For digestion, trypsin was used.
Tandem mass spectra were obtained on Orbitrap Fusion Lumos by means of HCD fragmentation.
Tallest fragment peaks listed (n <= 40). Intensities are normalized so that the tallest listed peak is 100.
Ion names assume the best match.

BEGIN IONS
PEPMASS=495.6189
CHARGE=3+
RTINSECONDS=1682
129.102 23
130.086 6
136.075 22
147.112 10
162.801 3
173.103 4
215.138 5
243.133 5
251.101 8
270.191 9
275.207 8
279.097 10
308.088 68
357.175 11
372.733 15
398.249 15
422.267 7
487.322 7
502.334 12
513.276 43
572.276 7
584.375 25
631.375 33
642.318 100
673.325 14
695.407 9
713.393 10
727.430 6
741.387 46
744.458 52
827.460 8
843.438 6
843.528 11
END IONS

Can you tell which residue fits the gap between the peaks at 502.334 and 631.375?
A gap of 129.041 fits glutamate (E), residue mass 129.043.

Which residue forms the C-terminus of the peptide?
Lysine, i.e. K.

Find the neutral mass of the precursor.
1483.835 Da = 3 × (m/z − 1.00728).

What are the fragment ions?
y1 (147.112); y2 (275.207); y4 (502.334); y5 (631.375); y6 (744.458); y6++ (372.733); y7 (843.528); y7++ (422.267); b2 (270.191); b3 (398.249); b4 (513.276); b5 (642.318); b6 (741.387); y1-H2O (129.102); y1-NH3 (130.086); y6-NH3 (727.430); a6 (713.393); int(LE-CO) (215.138); int(LE) (243.133); int(IQD) (357.175)

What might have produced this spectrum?
RIQDEVLENLKK
Reliability: secure
Alternatives: none

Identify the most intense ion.
m/z 642.318 is b5: the first 5 residues (RIQDE), charge 1+.